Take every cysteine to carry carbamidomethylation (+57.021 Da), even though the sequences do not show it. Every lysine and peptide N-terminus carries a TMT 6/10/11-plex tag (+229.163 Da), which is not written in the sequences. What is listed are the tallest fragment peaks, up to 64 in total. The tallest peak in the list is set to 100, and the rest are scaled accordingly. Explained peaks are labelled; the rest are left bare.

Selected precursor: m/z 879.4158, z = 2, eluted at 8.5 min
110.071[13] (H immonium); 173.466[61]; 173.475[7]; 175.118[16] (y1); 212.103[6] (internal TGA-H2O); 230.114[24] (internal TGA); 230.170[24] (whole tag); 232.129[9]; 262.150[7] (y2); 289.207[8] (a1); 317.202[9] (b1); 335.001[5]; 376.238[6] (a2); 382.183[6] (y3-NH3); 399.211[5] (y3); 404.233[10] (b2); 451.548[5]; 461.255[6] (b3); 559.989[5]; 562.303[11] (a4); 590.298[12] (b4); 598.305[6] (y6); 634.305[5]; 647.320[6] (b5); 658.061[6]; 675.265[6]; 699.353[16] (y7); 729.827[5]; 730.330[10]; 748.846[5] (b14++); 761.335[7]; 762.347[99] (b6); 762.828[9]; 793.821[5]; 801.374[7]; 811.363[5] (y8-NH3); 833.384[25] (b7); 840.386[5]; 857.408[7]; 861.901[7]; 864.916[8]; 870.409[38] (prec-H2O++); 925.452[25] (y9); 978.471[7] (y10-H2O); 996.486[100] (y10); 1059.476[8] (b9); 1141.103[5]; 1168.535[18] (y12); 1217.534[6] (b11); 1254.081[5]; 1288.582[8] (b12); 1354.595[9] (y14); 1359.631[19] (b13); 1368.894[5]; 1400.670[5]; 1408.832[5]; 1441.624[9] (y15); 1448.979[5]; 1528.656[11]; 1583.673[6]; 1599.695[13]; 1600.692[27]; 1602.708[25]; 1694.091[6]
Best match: SSGEGDAPETGAAHSR - 99%
Elemental formula: C67[13C]4H113N22[15N]O29
Monoisotopic mass: 1756.8179 Da
Mass error: -0.5 ppm
Share of listed intensity explained: 66%
From protein: Uncharacterized protein (CTHT_0053670, G0SBI2)
Residues: 128-143
Species: Chaetomium thermophilum
Order not fixed by the main ion series: P8-E9

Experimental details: The sample originates from Thermochaetoides thermophila. The sample: strain: CGMCC 3.17990; material: mycelium; medium: CCM medium; time: 3 days growth; temperature: 30, 50 and 55 °C mixed in one TMT set; fraction: 2. Digestion of the proteins employed trypsin. The spectra come from Q Exactive Plus, and fragmentation was by HCD.